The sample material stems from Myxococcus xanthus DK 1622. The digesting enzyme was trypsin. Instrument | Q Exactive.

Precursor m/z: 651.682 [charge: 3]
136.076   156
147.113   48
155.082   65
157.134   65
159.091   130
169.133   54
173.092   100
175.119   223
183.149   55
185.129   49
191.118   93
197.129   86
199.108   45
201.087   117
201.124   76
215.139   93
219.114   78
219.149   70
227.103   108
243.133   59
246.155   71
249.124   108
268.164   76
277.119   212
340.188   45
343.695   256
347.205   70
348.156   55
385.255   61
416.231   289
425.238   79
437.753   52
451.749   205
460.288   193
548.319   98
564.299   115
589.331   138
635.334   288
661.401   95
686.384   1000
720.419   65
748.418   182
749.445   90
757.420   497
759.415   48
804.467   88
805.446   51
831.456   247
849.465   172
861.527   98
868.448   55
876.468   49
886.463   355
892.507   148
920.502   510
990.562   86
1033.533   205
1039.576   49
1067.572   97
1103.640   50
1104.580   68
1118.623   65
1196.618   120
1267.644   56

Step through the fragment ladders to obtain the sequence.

Charge 3+ and m/z 651.682 put the neutral mass of the precursor at 1952.024 Da.

y fragments, read from the C-terminus, starting with one water and one proton (19.018):
y1 175.119: +156.101 = R
y2 246.155: +71.036 = A
y3 347.205: +101.050 = T
y4 460.288: +113.083 = L/I
y5 589.331: +129.043 = E
y6 686.384: +97.053 = P
y7 757.420: +71.036 = A
y8 886.463: +129.043 = E
y9 1033.533: +147.070 = F
y10 1104.580: +71.047 = A
Difference between MH+ and the last y ion: 848.45 = a gap of unknown composition

Starting from a proton (1.007), the b series reads from the N-terminus:
b(n) 564.299: +563.292 = a gap of unknown composition
b(n) 635.334: +71.035 = A
b(n) 748.418: +113.084 = L/I
b(n) 849.465: +101.047 = T
b(n) 920.502: +71.037 = A
b(n) 1067.572: +147.070 = F
b(n) 1196.618: +129.046 = E
b(n) 1267.644: +71.026 = A

These singly charged ions give only part of the sequence: [gap 563.292]ALTAFEAPELTAR. Leu and Ile weigh the same, so both are written L.

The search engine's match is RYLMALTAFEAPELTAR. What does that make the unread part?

RYLM accounts for the 563.292 gap (calc. 563.289).
Total: 1952.019 Da calculated, 1952.024 Da from the precursor.

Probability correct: 99%
Peak labels:
175.119  y1
246.155  y2
347.205  y3
460.288  y4
589.331  y5
686.384  y6
343.695  y6 2+
757.420  y7
886.463  y8
1033.533  y9
1104.580  y10
564.299  b4
635.334  b5
748.418  b6
849.465  b7
425.238  b7 2+
920.502  b8
1067.572  b9
1196.618  b10
1267.644  b11
868.448  y8-H2O
416.231  b3-NH3
831.456  b7-H2O
451.749  b8-H2O 2+
720.419  a6
892.507  a8
1039.576  a9
155.082  internal TA-H2O
157.134  internal AL-CO
173.092  internal TA
185.129  internal AL
191.118  internal AF-CO
197.129  internal LT-H2O
199.108  internal PE-CO
201.087  internal EA
215.139  internal LT
219.114  internal AF
227.103  internal PE
243.133  internal EL
249.124  internal FE-CO
277.119  internal FE
340.188  internal PEL
348.156  internal AFE
136.076  imm Y